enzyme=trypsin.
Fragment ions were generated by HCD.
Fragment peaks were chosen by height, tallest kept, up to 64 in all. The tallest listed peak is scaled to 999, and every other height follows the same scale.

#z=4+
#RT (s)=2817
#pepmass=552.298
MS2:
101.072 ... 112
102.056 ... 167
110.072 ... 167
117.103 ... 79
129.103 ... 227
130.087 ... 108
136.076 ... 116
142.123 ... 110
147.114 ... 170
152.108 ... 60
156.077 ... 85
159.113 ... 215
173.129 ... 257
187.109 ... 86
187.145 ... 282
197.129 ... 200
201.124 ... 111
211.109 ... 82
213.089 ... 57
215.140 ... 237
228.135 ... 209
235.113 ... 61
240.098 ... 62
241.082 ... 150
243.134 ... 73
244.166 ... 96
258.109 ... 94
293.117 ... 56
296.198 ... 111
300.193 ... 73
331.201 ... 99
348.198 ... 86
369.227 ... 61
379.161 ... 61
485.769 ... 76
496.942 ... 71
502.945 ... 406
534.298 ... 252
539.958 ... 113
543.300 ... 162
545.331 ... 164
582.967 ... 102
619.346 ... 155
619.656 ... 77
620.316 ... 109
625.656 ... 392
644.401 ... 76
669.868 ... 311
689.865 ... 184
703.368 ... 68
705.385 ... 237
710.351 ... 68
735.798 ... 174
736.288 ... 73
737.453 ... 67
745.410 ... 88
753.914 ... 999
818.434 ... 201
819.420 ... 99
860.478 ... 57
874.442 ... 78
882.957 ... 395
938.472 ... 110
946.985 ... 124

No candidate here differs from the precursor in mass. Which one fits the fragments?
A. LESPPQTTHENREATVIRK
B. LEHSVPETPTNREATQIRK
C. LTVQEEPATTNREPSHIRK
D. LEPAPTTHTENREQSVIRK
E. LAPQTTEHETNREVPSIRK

Candidate C, LTVQEEPATTNREPSHIRK. Tally of matched b and y ions: 3 for A, 3 for B, 11 for C, 3 for D and 2 for E.

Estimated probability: 0.99
Fragment ions: imm Q 101.072; imm E 102.056; imm H 110.072; y1-H2O 129.103; y1-NH3 130.087; y1 147.114; internal-TV-CO 173.129; a2 187.145; b2-H2O 197.129; internal-TV 201.124; b2 215.140; internal-VQ 228.135; internal-QE-H2O 240.098; internal-QE 258.109; b3-H2O 296.198; y6++ 369.227; y13+++ 502.945; y10++ 619.346; y11++ 669.868; y12++ 705.385; y13++ 753.914; y14++ 818.434; y15-NH3++ 874.442; y15++ 882.957; y16-NH3++ 938.472; y16++ 946.985